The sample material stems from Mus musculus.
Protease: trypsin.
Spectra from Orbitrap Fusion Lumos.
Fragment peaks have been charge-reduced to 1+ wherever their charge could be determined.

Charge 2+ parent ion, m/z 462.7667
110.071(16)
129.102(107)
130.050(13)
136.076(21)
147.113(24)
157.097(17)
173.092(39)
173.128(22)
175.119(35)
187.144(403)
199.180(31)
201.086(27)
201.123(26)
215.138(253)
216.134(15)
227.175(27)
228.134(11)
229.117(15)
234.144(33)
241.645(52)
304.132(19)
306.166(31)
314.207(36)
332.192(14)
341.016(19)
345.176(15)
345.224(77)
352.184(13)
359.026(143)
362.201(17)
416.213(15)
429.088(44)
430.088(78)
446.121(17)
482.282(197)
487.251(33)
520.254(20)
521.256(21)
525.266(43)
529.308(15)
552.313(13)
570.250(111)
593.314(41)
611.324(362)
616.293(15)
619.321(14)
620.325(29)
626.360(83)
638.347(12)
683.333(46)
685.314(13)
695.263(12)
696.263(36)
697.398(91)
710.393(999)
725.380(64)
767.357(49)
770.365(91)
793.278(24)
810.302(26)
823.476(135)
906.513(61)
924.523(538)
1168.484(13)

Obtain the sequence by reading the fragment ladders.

The neutral mass is 923.519 Da for the 2+ precursor at m/z 462.7667.

For the y series, read from the C-terminus and start from water plus a proton (19.018):
y1 175.119: +156.101 = R
y3 345.224: +170.105 = a gap that could be A + V, or G + L/I
y4 482.282: +137.058 = H
y5 611.324: +129.042 = E
y6 710.393: +99.069 = V
y7 823.476: +113.083 = L/I
From the last y ion to the whole peptide (MH+): 101.05 = T

In the b series, reading runs from the N-terminus and begins at a proton (1.007):
b2 215.138: +214.131 = a gap that could be L/I + T
b3 314.207: +99.069 = V

Sequence with mass gaps: TLVEH(170.105 Da)R. L is written for L/I.

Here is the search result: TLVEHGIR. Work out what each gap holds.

The gap of 170.105 is GI, calculated 170.106.
Peptide mass: 923.519 Da (calculated).

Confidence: 0.99
Peak identities:
110.07 immonium H
175.12 y1
187.14 a2
201.12 internal VE-CO
215.14 b2
229.12 internal VE
241.65 y4^2
306.17 y5^2
314.21 b3
345.22 y3
482.28 y4
593.31 y5-H2O
611.32 y5
619.32 b6-H2O
710.39 y6
823.48 y7
924.52 prec